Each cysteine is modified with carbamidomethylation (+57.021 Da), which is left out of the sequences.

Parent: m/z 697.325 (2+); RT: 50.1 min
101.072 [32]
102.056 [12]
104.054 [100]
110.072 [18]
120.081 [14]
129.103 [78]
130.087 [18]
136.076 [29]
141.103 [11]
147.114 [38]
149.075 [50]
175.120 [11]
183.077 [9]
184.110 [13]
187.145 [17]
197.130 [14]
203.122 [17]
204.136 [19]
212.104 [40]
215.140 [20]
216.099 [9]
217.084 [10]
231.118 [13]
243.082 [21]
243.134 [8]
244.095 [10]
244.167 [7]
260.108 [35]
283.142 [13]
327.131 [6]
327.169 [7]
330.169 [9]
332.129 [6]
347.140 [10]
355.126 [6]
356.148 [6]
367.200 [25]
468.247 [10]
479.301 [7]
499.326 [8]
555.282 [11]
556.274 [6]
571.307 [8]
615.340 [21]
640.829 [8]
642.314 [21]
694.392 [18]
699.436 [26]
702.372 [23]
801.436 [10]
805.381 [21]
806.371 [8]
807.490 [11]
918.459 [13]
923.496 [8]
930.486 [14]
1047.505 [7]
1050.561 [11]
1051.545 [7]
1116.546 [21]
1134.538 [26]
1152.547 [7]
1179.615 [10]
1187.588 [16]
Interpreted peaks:
101.072 → imm. Q
102.056 → imm. E
104.054 → imm. M
129.103 → y1-18
130.087 → y1-17
136.076 → imm. Y
147.114 → y1
204.136 → y2
243.082 → b2-17
260.108 → b2
330.169 → internal SEL
347.140 → b3
367.200 → y3
468.247 → y4
555.282 → y5
642.314 → y6
805.381 → y7
918.459 → y8
1047.505 → y9
1134.538 → y10
Top hit: MQSELYSSTYGK
Confidence in the match: 0.99
Modified residues: none; Calculated monoisotopic mass: 1392.6231 Da; Intensity explained: 48%; Bonds covered: 10 of 11; Protein: Uricase (CAALFM_C200180CA, Q5ACV3); Species: Candida albicans; Neutral mass: 1392.635 Da

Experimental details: Taxon: Candida albicans. Recorded for this sample: material: isolated mitochondria; extract: FASP trypsin digest. enzyme=trypsin. Spectra were acquired by HCD fragmentation; the instrument was LTQ Orbitrap Elite.